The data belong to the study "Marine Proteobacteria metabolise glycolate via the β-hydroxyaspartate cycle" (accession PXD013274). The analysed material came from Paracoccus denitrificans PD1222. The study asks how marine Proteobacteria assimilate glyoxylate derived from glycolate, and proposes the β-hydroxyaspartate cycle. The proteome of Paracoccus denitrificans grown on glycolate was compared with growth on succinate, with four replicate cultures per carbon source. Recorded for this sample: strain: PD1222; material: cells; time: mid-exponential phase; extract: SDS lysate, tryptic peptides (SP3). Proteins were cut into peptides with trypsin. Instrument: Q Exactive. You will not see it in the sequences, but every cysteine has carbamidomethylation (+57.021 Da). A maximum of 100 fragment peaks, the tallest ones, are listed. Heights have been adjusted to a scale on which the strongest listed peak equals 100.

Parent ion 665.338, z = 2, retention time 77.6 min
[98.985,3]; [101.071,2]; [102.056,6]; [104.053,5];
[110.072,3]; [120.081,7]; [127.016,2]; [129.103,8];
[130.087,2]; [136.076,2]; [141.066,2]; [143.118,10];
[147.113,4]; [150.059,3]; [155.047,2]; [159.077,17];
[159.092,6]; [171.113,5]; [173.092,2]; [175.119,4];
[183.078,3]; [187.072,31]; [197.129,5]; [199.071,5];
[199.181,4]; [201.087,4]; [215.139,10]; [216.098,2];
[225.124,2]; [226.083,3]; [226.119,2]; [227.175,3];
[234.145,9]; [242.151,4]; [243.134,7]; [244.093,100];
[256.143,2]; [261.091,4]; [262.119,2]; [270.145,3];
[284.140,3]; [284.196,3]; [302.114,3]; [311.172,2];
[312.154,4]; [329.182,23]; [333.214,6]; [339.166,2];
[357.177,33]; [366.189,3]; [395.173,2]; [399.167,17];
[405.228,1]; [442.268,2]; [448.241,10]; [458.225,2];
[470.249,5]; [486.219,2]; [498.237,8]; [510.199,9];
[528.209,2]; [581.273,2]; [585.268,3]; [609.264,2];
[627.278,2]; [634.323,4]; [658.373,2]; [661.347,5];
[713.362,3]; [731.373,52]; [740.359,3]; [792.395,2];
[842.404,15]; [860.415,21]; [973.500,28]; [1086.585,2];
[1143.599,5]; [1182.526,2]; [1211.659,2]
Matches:
#1 DAGLIEPWDVSK - firm
Modifications: none
Calculated mass: 1328.6612 Da
From protein: ABC polyamine transporter, periplasmic substrate-binding protein (Pden_4502, A1BAM2)
Residues whose order the peaks leave open: D1-A2
Annotation: 244.093 (b3), 731.373 (y6), 357.177 (b4), 187.072 (b2), 973.500 (y8), 329.182 (a4), 860.415 (y7), 159.077 (a2), 399.167 (int PWD), 842.404 (y7-H2O), 215.139 (int IE-CO), 143.118 (int GL-CO), 448.241 (y4), 234.145 (y2), 498.237 (int PWDV), 129.103 (y1-H2O), 243.134 (int IE), 333.214 (y3), 159.092 (immonium W), 102.056 (immonium E), 1143.599 (y10), 171.113 (int GL), 634.323 (y5), 199.181 (int LI-CO), 242.151 (int AGL), 147.113 (y1), 302.114 (int WD), 284.140 (int PW), 585.268 (int PWDVS), 226.083 (b3-H2O), 227.175 (int LI), 284.196 (int GLI), 713.362 (y6-H2O), 366.189 (y6++), 339.166 (b4-H2O), 1086.585 (y9), 528.209 (int EPWD), 216.098 (a3), 225.124 (int IE-H2O), 256.143 (int PW-CO), 130.087 (y1-NH3)